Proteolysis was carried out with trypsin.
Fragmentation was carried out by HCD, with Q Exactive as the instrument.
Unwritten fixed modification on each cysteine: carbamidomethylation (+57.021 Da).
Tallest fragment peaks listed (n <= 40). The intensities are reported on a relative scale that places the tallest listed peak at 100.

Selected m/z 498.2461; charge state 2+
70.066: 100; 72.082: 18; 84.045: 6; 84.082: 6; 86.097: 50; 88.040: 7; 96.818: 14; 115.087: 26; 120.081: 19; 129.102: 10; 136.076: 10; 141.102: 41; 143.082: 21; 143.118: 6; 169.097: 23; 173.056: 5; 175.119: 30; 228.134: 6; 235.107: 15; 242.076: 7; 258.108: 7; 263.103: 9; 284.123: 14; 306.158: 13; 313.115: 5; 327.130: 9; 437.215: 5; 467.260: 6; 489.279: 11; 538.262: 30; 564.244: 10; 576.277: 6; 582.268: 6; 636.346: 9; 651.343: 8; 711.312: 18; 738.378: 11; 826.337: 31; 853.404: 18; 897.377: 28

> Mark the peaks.
  86.097 Imm-L/I
  175.119 y1
  538.262 y4
  115.087 a2
  143.082 b2
  120.081 Imm-F
  853.404 y7
  738.378 y6
  327.130 b4-18
  651.343 y5
  88.040 Imm-D
  258.108 b3
  437.215 y3

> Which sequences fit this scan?
AADSITFDR
Probability: 90%

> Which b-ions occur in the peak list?
b2 and b3.